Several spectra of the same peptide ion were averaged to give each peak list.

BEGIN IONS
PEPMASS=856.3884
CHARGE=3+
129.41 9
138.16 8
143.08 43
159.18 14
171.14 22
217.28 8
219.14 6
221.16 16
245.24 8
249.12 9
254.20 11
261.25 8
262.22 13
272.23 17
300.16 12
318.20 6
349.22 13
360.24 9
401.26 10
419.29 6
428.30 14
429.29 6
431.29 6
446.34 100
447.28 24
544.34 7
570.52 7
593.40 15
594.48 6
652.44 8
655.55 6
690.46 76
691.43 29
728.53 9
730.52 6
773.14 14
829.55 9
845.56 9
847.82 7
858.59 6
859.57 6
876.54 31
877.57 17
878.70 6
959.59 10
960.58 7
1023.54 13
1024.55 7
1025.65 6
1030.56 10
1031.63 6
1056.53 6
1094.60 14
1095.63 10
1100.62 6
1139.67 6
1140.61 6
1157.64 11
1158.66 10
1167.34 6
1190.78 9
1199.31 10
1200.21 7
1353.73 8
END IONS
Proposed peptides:
  AVTFVDNHDTGSTQAM[Oxidation]WPFPSDK, probability 99%
Share of listed intensity explained: 70%; Bonds covered: 13 of 22; Stretches of unproven order: A1-V2, V5-T10, S12-Q14, D22-K23
What each peak is:
y2	262.22
y3	349.22
y4	446.34
y5	593.40
y6	690.46
y7	876.54
y8	1023.54
y9	1094.60
y21^2+	1199.31
b2	171.14
b3	272.23
b4	419.29
b10	1100.62
b11	1157.64
b15^2+	773.14
y2-NH3	245.24
y4-H2O	428.30
y7-H2O	858.59
b3-H2O	254.20
b4-H2O	401.26
b7-NH3	730.52
b11-H2O^2+	570.52
b14-H2O^2+	728.53
a2	143.08
imm W	159.18
y4 iso1	447.28
y5 iso1	594.48
y6 iso1	691.43
y7 iso1	877.57
y8 iso1	1024.55
y9 iso1	1095.63
b11 iso1	1158.66

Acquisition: In terms of species, the sample is from Zea mays. Precursor fragmentation: HCD. Fragment tolerance: 0.5 m/z.